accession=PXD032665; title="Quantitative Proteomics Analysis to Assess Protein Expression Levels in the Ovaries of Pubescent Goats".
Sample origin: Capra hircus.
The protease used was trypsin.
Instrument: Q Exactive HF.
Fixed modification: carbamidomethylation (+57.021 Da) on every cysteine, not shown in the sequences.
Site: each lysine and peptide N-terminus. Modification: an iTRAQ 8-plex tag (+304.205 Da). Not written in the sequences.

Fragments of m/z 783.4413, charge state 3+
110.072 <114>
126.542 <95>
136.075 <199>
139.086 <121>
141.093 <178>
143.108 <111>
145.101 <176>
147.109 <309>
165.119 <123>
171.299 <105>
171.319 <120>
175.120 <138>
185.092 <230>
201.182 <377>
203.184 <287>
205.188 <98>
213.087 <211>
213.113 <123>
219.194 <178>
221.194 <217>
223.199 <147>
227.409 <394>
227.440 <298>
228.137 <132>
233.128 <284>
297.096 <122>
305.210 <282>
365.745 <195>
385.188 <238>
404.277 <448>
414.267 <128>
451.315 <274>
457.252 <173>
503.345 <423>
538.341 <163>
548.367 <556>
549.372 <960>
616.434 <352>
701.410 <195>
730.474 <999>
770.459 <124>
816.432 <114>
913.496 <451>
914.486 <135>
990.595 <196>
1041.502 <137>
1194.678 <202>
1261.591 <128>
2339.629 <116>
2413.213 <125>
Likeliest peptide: VVINPYFGLGAPDYSK
Chance of being right: 0.99
Lower-ranked matches: none in contention
Share of listed intensity explained: 38%; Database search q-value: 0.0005; Observed mass: 2347.302 Da
Fragment assignments: b4 730.474, y5 913.496, b1 404.277, b2 503.345, b3 616.434, tag ion 305.210, y1 451.315, b8 1194.678, immonium Y 136.075, b6 990.595, y3 701.410, y5²⁺ 457.252, y2 538.341, y14-H2O²⁺ 914.486, y4 816.432